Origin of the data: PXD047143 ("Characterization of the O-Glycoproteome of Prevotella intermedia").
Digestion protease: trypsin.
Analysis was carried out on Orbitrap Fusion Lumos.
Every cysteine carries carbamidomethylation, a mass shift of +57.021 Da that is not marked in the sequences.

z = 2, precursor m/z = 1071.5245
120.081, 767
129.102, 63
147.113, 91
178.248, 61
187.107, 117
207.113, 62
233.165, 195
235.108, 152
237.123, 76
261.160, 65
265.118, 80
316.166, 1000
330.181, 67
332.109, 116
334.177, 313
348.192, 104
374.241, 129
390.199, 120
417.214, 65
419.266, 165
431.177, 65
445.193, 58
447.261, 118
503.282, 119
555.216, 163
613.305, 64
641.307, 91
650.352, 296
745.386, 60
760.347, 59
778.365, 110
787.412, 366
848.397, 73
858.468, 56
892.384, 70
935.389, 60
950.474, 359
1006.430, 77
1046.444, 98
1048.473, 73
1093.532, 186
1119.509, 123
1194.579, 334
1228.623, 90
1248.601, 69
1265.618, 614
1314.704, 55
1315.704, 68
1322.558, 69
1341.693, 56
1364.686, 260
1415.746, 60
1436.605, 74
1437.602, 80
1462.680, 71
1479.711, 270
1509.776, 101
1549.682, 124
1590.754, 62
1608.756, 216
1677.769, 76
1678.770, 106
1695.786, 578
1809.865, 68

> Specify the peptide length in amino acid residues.
18 residues in total.

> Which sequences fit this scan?
VSFISEDVATE[Methyl]YHFENIK - 90%

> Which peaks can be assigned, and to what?
y1 147.113, y3 374.241, y4 503.282, y5 650.352, y6 787.412, y7 950.474, y8 1093.532, y9 1194.579, y10 1265.618, y11 1364.686, y12 1479.711, y13 1608.756, y14 1695.786, y14^2 848.397, b2 187.107, b3 334.177, b4 447.261, b7 778.365, y1-18 129.102, y10-17 1248.601, y12-17 1462.680, y13-18 1590.754, y14-18 1677.769, y14-17 1678.770, b3-18 316.166, b7-18 760.347, a4 419.266, int(SF-28) 207.113, int(FI-28) 233.165, int(SF) 235.108, int(FI) 261.160, int(SFI-18) 330.181, int(SED) 332.109, int(SFI) 348.192, int(SEDV) 431.177, int(ISED) 445.193, imm F 120.081